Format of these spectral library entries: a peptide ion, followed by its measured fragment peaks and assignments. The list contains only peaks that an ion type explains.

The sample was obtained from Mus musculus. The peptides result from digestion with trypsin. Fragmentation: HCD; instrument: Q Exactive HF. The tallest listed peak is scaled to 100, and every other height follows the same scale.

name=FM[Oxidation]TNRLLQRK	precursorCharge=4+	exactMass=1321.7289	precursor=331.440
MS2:
{104.053, 1%} <imm. M>;
{120.081, 100%} <imm. F>;
{129.102, 12%} <y1-H2O>;
{130.087, 9%} <y1-NH3>;
{147.113, 12%} <y1>;
{303.214, 1%} <y2>;
{309.868, 2%} <y7+++>;
{333.654, 1%} <b5++>;
{343.551, 6%} <y8+++>;
{431.272, 9%} <y3>;
{464.297, 17%} <y7++>;
{505.818, 1%} <y8-H2O++>;
{506.315, 2%} <y8-NH3++>;
{514.820, 12%} <y8++>;
{544.360, 2%} <y4>
//
Estimated probability: 99%